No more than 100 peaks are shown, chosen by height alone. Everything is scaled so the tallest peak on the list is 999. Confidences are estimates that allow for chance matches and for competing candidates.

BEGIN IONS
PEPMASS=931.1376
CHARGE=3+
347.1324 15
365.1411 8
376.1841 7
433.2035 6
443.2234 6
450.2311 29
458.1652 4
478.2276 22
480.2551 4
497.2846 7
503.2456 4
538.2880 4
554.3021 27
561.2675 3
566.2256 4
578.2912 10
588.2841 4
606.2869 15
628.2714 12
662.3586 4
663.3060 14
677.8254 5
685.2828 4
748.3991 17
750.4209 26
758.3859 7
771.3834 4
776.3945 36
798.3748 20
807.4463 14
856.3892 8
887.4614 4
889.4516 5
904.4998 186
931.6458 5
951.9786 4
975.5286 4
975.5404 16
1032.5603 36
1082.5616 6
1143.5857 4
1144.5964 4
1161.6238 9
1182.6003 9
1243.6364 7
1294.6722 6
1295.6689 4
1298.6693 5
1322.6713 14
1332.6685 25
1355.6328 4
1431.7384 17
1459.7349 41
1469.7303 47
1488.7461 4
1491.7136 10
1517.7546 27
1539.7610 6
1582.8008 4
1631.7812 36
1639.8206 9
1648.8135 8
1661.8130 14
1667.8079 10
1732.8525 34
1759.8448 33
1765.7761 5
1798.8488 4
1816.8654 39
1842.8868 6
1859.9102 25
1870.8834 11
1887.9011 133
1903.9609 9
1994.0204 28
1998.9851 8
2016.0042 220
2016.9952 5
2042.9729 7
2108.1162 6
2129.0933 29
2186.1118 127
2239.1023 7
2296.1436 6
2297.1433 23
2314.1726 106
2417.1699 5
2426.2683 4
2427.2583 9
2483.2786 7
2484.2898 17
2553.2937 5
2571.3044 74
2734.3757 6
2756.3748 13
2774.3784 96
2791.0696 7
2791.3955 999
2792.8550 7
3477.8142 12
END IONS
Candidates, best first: not identified
Neutral mass: 2790.391 Da

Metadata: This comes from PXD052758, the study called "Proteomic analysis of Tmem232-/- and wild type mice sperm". Biological source: Mus musculus. Conditions of this sample: material: sperm from caudal epididymis; time: 8 weeks old; multiplexed genotypes: Tmem232 knockout and wild type. Enzyme used for proteolysis: trypsin. The mass spectrometer used for acquisition was timsTOF Pro. The software merged each recognised isotope cluster into one peak at charge 1.